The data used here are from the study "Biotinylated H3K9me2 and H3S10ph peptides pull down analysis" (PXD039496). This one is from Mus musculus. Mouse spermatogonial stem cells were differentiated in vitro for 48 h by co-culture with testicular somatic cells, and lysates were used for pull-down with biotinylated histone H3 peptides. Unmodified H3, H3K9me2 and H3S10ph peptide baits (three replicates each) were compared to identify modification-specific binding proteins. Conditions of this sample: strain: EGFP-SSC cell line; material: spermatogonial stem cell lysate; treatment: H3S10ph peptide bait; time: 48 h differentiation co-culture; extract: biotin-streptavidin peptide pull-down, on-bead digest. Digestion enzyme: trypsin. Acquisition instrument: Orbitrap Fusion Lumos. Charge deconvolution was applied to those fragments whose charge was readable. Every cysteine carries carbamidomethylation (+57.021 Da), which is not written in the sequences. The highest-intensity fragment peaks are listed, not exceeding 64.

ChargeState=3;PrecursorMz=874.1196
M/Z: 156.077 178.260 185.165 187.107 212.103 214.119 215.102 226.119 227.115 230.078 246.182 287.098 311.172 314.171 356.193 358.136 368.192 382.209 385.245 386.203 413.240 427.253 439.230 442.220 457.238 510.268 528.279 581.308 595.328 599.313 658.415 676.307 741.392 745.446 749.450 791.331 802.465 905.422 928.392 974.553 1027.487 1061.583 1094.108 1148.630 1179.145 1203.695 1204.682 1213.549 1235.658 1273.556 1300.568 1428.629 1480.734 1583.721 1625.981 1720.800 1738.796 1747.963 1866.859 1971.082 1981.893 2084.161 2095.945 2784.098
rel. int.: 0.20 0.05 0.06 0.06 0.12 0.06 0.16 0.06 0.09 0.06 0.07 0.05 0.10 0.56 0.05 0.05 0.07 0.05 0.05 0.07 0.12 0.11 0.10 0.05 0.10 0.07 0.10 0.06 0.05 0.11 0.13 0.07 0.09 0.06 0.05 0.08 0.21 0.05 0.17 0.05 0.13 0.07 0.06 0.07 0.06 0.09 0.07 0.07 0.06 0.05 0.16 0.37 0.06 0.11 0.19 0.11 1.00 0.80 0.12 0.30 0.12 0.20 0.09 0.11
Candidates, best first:
* ATAAAAAAAAAASVASASSSSTAGSPTVLTK, probability 0.90
Mods: none
Elemental formula: C108H186N32O43
Matched intensity: 18%
Bond coverage: 13 of 30
Source protein: Inner centromere protein (Incenp, Q9WU62)
Residues: 123-153
Species: Mus musculus
Precursor neutral mass: 2619.337 Da
Order taken from the database: A1-A5, A11-A15, S16-S18, T22-A23, P26-K31
Peak identities:
m/z 226.119: b3-H2O
m/z 368.192: b5-H2O
m/z 386.203: b5
m/z 439.230: b6-H2O
m/z 457.238: b6
m/z 510.268: b7-H2O
m/z 528.279: b7
m/z 581.308: b8-H2O
m/z 599.313: b8
m/z 658.415: y6
m/z 741.392: b10
m/z 745.446: y7
m/z 802.465: y8
m/z 974.553: y10
m/z 1061.583: y11
m/z 1148.630: y12
m/z 1235.658: y13
m/z 1480.734: y16